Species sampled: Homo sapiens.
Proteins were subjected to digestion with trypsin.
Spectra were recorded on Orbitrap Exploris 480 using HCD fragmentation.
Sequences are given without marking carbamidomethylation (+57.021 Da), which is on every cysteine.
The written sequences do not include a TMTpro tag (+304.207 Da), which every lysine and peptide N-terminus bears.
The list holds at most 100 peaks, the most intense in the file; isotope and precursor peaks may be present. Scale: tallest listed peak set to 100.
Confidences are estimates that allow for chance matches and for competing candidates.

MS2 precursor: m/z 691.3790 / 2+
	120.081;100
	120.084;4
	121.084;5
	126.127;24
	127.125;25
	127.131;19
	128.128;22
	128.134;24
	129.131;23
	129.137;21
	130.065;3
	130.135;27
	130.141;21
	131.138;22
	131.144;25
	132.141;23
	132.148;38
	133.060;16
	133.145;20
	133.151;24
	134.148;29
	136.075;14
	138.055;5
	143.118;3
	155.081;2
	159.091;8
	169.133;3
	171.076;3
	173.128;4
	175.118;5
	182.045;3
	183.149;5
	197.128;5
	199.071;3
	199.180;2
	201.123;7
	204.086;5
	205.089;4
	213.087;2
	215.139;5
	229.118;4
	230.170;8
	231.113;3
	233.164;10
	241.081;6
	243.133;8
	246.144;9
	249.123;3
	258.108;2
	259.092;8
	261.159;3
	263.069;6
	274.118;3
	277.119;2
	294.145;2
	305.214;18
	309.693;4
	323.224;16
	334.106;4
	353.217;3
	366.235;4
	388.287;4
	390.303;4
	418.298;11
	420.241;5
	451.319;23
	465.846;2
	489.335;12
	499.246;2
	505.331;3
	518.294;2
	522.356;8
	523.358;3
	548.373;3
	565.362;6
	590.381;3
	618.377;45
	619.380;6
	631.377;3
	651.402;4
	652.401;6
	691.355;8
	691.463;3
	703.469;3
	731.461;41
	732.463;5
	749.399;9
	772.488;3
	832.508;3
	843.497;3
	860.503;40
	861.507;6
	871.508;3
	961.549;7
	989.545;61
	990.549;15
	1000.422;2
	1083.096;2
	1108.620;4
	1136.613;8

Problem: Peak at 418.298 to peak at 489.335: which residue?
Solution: A gap of 71.037 fits alanine (A), residue mass 71.037.

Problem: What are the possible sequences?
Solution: LAELEEFIN
Match probability: 0.99

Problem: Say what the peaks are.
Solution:
F immonium 120.08
b6 989.55
b3 618.38
b4 731.46
b5 860.50
reporter 132.15
reporter 134.15
reporter 130.14
reporter 127.13
reporter 131.14
reporter 126.13
reporter 133.15
reporter 128.13
reporter 129.13
reporter 132.14
reporter 131.14
reporter 128.13
reporter 129.14
reporter 130.14
reporter 133.15
reporter 127.13
whole tag 305.21
b6 isotope 990.55
b2 489.34
b1 418.30
int FI-CO 233.16
y2 246.14
b7 1136.61
int EL 243.13
int EE 259.09
a6 961.55
int EE-H2O 241.08
b5 isotope 861.51
b3 isotope 619.38
int EL-CO 215.14
b4 isotope 732.46
F immonium isotope 121.08
a1 390.30
a7 1108.62
y2-NH3 229.12
int FI 261.16
a5 832.51
int EF-CO 249.12
a3 590.38
a4 703.47
int EF 277.12

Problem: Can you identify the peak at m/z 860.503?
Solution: m/z 860.503 is assigned as b5, that is, the first 5 residues (LAELE), charge 1+.

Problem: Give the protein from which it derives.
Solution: Clathrin heavy chain 1 (CLTC, Q00610), residues 1183 to 1191.

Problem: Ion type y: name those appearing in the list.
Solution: y2.